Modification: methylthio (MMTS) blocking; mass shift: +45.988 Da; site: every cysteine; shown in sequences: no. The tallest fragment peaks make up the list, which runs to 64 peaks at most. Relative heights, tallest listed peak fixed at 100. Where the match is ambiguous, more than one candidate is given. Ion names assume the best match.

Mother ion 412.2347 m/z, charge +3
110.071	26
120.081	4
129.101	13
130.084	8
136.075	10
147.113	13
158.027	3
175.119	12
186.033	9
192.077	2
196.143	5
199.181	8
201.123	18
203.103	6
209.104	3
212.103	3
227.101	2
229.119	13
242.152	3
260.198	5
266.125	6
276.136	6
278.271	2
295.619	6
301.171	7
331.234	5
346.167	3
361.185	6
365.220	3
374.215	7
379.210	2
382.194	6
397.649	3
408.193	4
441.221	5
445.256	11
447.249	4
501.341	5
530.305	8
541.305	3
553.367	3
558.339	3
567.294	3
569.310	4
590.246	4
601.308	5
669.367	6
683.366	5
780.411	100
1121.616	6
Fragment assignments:
immonium H: 110.071
y1: 175.119
a2: 201.123
internal PN: 212.103
b2: 229.119
y6-17^2+: 382.194
y3: 441.221
y7^2+: 447.249
y4: 569.310
y5: 683.366
y6: 780.411
y9: 1121.616
Best hit: IDIIPNKHER (99%)
Mods: none
Molecular formula: C54H91N17O16
Monoisotopic mass: 1233.6830 Da
Explained intensity: 49%
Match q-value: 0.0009
Order not fixed by the main ion series: H8-E9

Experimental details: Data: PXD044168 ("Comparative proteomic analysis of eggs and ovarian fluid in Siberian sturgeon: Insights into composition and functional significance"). The specimen is from Acipenser baerii. The digest was prepared with trypsin. Acquisition instrument: Orbitrap Exploris 480.